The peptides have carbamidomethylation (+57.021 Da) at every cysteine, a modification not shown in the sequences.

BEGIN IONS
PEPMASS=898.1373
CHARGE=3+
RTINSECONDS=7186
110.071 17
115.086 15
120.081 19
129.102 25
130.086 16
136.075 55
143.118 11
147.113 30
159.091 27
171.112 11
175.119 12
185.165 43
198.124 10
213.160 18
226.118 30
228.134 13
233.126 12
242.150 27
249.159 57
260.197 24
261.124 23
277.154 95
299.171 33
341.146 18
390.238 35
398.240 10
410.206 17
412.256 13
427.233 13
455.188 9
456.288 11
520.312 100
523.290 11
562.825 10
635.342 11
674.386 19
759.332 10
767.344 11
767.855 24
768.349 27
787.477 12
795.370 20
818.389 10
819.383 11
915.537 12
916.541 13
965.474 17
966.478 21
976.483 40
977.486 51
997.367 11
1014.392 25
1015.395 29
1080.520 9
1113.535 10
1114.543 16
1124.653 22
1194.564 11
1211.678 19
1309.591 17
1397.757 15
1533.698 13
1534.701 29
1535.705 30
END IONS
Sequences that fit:
#1 LVSGSDDFTLFLWSPAEDKKPLAR (90%)
Modifications: none
Elemental formula: C124H190N30O37
Monoisotopic mass: 2691.3908 Da
Precursor mass error: -0.3 ppm
Intensity explained: 14%
Cleavages seen: 6 of 23
Source protein: Notchless protein homolog 1 (Nle1, Q8VEJ4)
Protein positions: 344-367
Organism: Mus musculus
Interpreted peaks:
120.081,immonium F
159.091,immonium W
175.119,y1
185.165,a2
213.160,b2
456.288,y4
562.825,y10^2
1124.653,y10
1211.678,y11
1397.757,y12

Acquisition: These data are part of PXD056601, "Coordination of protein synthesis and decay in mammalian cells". The sample was obtained from Mus musculus. Digested with trypsin. Run on Orbitrap Exploris 480, fragmented with HCD.